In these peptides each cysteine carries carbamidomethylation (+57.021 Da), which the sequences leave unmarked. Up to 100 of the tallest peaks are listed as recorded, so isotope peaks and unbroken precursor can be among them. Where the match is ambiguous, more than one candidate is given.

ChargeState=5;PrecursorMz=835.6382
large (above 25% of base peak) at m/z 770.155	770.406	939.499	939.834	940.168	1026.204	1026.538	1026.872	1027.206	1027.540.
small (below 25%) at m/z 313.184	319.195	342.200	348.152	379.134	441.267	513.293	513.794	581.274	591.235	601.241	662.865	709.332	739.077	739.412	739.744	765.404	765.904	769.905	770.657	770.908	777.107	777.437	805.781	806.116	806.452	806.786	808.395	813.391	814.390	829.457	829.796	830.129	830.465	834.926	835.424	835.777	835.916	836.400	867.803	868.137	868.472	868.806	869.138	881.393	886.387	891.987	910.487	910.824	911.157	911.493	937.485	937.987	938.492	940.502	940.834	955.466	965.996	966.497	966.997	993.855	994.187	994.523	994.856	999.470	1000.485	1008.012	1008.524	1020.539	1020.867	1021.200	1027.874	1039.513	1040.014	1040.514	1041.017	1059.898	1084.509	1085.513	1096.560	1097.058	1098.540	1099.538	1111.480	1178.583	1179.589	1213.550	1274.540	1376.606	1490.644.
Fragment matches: y10++ at 513.293; y13++ at 662.865; y17++ at 891.987; y20+++ at 739.077; y22+++ at 805.781; y23+++ at 829.457; y24+++ at 867.803; y25+++ at 910.487; y26+++ at 939.499; y27+++ at 993.855; y28+++ at 1026.204; b3 at 342.200; b4 at 441.267; b7 at 813.391; b8 at 999.470; b9 at 1098.540; int. PYS at 348.152; int. PYSQD at 591.235; y10++ M+1 at 513.794; y20+++ M+1 at 739.412; y20+++ M+2 at 739.744; y22+++ M+1 at 806.116; y22+++ M+2 at 806.452; y22+++ M+3 at 806.786; b7 M+1 at 814.390; y23+++ M+1 at 829.796; y23+++ M+2 at 830.129; y23+++ M+3 at 830.465; y24+++ M+1 at 868.137; y24+++ M+2 at 868.472; y24+++ M+3 at 868.806; y25+++ M+1 at 910.824; y25+++ M+2 at 911.157; y25+++ M+3 at 911.493; y26+++ M+1 at 939.834; y26+++ M+2 at 940.168; y26+++ M+3 at 940.502; y27+++ M+1 at 994.187; y27+++ M+2 at 994.523; y27+++ M+3 at 994.856; y28+++ M+1 at 1026.538; y28+++ M+2 at 1026.872; y28+++ M+3 at 1027.206; b9 M+1 at 1099.538
Proposed sequence: LVEVDQEWVPYSQDASLYLRPTFIGIEPSLGVSRPGR
Match probability: 99%
Chemical formula: C190H293N49O57
Intensity explained: 60%
Backbone bonds with an ion: 15 of 36
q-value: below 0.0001
Protein's organism: Sparus aurata
Observed mass: 4173.155 Da

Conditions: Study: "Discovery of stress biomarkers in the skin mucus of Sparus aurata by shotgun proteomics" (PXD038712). The sample is from Sparus aurata. Sample details: material: skin mucus; treatment: repeated net-handling. Enzyme used for proteolysis: trypsin. Measured on Q Exactive.